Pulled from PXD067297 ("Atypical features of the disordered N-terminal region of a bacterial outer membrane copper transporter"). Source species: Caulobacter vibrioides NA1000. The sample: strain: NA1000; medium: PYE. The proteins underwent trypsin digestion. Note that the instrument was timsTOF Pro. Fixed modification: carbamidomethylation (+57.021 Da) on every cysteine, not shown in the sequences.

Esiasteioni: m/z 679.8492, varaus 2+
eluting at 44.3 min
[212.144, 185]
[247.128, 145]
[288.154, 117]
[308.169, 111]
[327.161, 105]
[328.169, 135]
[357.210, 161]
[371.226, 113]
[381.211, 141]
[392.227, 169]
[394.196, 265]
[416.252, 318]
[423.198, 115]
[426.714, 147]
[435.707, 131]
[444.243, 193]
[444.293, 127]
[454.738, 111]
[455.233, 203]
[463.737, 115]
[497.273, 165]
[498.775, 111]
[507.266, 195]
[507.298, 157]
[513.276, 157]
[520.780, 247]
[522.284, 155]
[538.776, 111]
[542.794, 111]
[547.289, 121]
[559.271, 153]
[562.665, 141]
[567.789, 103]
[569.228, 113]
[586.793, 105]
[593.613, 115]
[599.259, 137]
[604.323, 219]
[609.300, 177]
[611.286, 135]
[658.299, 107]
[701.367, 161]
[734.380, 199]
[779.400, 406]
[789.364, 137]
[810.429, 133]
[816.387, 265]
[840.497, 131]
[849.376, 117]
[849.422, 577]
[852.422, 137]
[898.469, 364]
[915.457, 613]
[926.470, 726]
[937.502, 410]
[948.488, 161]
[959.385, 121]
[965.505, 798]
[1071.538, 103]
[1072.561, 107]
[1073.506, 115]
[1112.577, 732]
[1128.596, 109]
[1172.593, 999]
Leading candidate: SVTGVVDHGLFLD
Conf.: 0.99
Modified residues: none
Theoretical neutral mass: 1357.6878 Da
Error: -2.9 ppm
Intensity explained: 42%
Cleavages seen: 8 of 12
Source protein: Ribose-5-phosphate isomerase A (rpiA, B8GYT0)
Position in protein: 197-209
Species: Caulobacter vibrioides
Neutral mass: 1357.684 Da
Specificity: one end was not made by the enzyme
Order taken from the database: S1-V2, G4-V5, H8-G9, L12-D13
Annotation:
y11: 1172.593
b10: 965.505
b11: 1112.577
y8: 915.457
a5: 416.252
y3: 394.196
y7: 816.387
b12-H2O++: 604.323
b5: 444.243
internal-VTGV: 357.210
y6: 701.367
b9++: 426.714
y2: 247.128
b9: 852.422
b3: 288.154
internal-DHGL: 423.198
internal-HGL: 308.169
b4-H2O: 327.161
y11++: 586.793
y10: 1071.538